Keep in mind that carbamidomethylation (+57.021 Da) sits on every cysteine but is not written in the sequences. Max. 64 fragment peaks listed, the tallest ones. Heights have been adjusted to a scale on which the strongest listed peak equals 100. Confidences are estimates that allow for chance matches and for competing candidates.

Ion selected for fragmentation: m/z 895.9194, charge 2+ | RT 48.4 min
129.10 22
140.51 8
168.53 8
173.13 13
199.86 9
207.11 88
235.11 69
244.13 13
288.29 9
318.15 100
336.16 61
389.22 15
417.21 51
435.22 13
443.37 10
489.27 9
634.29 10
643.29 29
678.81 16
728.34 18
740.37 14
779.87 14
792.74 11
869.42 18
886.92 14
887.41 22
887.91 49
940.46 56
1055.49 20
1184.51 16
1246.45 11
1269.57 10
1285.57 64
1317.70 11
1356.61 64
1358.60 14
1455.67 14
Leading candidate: SFTVATEDAENHRGEK
Posterior probability: 0.99
Alternatives: none close
PTMs: none
Explained intensity: 79%
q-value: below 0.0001
Species: Nematostella vectensis
Order not shown by the fragments: S1-F2, N11-H12, R13-K16
What each peak is: {"129.10": "y1-H2O", "207.11": "a2", "235.11": "b2", "318.15": "b3-H2O", "336.16": "b3", "417.21": "b4-H2O", "435.22": "b4", "489.27": "y4", "634.29": "y11-H2O 2+", "643.29": "y11 2+", "678.81": "y12 2+", "728.34": "y13 2+", "740.37": "y6", "869.42": "y7", "886.92": "p-H2O 2+", "887.41": "p-NH3 2+", "940.46": "y8", "1055.49": "y9", "1184.51": "y10", "1285.57": "y11", "1356.61": "y12", "1455.67": "y13"}

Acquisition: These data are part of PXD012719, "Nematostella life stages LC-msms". The sample derives from Nematostella vectensis. The proteins had been digested by trypsin. Instrument: Q Exactive; fragmentation: HCD.